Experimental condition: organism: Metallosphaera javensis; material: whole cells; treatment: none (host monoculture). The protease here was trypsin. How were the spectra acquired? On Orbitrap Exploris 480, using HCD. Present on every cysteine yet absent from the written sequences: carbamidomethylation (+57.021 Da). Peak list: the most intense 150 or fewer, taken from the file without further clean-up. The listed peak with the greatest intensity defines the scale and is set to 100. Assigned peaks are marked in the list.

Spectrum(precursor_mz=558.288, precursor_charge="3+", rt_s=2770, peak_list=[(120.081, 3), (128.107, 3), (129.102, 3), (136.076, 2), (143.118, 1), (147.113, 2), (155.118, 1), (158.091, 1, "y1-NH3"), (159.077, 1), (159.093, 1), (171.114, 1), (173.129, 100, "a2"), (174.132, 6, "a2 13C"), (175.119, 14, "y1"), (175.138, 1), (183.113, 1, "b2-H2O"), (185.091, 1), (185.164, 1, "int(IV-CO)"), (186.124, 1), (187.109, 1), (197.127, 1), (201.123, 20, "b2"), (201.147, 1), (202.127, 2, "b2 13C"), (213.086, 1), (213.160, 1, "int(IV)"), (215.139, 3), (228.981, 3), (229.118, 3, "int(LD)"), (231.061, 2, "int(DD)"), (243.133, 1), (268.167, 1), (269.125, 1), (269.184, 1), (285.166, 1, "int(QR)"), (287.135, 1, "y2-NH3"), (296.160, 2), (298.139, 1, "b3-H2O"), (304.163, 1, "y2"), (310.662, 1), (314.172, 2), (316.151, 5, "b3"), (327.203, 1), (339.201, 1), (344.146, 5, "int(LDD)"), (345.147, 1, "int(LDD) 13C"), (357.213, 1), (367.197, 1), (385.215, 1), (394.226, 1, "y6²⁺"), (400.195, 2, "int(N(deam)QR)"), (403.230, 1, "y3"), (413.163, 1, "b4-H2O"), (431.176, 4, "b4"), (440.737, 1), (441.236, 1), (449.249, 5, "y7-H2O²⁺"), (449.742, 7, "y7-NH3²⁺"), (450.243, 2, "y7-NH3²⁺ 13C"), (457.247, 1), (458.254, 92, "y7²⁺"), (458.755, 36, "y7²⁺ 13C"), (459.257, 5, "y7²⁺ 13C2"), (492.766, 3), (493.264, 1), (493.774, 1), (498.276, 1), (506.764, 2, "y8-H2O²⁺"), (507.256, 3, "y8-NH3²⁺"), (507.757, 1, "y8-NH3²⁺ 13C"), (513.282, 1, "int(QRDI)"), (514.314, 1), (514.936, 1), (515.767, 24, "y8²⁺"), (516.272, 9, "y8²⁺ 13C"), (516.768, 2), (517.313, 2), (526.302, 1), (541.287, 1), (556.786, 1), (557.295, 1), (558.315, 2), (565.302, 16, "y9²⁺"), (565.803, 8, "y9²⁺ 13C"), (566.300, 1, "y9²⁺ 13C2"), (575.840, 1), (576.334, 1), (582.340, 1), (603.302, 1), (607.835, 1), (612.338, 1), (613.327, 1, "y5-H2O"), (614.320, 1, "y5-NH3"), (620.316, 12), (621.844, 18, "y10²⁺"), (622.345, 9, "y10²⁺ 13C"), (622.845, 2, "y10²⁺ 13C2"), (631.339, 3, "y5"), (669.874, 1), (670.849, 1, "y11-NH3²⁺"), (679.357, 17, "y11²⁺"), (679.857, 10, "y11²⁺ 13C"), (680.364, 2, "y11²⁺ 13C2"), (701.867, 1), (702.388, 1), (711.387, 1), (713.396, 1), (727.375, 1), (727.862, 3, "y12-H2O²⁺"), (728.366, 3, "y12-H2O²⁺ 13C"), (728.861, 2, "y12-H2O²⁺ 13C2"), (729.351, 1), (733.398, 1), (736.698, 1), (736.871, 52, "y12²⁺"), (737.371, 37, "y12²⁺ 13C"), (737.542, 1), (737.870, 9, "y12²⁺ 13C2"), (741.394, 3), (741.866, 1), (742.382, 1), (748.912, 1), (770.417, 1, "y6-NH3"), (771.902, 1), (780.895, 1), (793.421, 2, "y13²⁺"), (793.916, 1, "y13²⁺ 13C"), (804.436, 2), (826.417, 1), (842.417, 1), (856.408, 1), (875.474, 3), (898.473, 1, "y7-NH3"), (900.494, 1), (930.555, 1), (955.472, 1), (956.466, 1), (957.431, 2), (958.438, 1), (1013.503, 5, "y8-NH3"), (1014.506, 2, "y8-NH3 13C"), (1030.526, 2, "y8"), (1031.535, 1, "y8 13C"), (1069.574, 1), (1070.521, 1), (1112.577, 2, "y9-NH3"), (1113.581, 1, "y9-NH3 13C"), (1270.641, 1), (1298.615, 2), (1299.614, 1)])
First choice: SLDDIVN(deam)QRDIVER
Reliability: probable
Matched intensity: 83%
Backbone bonds with an ion: 12 of 13
Order not shown by the fragments: D10-I11